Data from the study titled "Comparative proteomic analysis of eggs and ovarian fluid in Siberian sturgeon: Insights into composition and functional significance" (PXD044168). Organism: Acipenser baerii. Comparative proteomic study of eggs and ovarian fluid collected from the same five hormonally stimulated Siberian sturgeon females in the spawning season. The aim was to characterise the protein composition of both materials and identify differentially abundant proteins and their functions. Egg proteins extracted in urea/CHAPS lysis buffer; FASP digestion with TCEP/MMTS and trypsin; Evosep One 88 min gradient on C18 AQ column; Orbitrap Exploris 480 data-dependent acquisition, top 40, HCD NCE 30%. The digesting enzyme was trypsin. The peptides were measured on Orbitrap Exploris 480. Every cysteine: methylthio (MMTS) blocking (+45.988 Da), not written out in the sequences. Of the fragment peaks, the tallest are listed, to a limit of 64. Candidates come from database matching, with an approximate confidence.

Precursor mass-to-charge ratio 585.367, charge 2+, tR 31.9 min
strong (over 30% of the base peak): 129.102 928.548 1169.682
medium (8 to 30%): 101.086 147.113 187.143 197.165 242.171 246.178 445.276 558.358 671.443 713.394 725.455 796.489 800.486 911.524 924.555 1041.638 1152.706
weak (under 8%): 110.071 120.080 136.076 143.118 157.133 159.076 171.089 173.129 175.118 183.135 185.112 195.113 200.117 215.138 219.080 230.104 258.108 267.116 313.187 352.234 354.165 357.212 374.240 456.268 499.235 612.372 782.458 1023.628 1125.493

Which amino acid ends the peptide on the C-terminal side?
K, lysine.

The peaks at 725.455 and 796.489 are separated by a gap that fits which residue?
Subtraction gives 71.034, which matches the residue mass of alanine (A) (71.037).

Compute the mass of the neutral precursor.
Subtract 1.00728 from the m/z and multiply the result by 2: 1168.719 Da.

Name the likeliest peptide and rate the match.
KIQEILAQVK - 99%

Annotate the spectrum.
| m/z | ion |
|---|---|
| 129.102 | y1-18 |
| 147.113 | y1 |
| 246.178 | y2 |
| 313.187 | int. LAQ |
| 352.234 | b3-18 |
| 357.212 | y3-17 |
| 374.240 | y3 |
| 445.276 | y4 |
| 456.268 | y8-17^2+ |
| 558.358 | y5 |
| 612.372 | b5 |
| 671.443 | y6 |
| 725.455 | b6 |
| 796.489 | b7 |
| 800.486 | y7 |
| 911.524 | y8-17 |
| 924.555 | b8 |
| 928.548 | y8 |
| 1023.628 | b9 |
| 1041.638 | y9 |

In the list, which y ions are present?
y1, y2, y3, y4, y5, y6, y7, y8 and y9.

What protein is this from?
Insulin-like growth factor 2 mRNA-binding protein 3-B (EOD39_11209, A0A662YSH9, Acipenser ruthenus), residues 740 to 749 (not unique: other genes encoding it, 1).

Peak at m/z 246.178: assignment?
m/z 246.178 is due to y2, that is, the last 2 residues (VK), charge 1+.